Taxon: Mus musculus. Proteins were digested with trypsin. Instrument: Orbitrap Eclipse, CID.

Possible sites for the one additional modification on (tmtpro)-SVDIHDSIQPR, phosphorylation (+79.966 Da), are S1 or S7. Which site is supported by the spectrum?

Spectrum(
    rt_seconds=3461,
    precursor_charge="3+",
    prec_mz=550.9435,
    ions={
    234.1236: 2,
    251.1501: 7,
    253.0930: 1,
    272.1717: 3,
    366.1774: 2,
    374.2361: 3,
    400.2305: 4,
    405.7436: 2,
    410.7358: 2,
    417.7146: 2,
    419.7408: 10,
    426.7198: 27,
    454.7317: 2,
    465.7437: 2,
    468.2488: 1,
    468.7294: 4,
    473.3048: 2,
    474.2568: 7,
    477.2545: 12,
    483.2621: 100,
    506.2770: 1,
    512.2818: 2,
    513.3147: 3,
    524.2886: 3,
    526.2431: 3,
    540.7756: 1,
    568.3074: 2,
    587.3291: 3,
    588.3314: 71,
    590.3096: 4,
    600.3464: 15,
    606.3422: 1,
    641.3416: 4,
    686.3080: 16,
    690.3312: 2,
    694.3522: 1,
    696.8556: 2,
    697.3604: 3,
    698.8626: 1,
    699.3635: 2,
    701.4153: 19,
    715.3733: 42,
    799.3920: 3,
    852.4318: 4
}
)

What is seen for y7^2 at 426.7198, y8^2 at 483.2621 and y6 at 715.3733 fits S1 and does not fit S7. (tmtpro)-S(ph)VDIHDSIQPR, with S1 as the site.

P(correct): 0.99
Annotation: 272.1717 (y2); 400.2305 (y3); 513.3147 (y4); 600.3464 (y5); 715.3733 (y6); 852.4318 (y7); 426.7198 (y7^2); 483.2621 (y8^2); 540.7756 (y9^2); 590.3096 (y10^2); 686.3080 (b3); 799.3920 (b4); 468.7294 (b5^2); 526.2431 (b6^2); 690.3312 (b9^2); 697.3604 (y6-18); 417.7146 (y7-18^2); 474.2568 (y8-18^2); 473.3048 (b2-98); 588.3314 (b3-98); 701.4153 (b4-98); 419.7408 (b5-98^2); 477.2545 (b6-98^2); 641.3416 (b9-98^2); 251.1501 (internal IH); 253.0930 (internal HD); 366.1774 (internal DIH)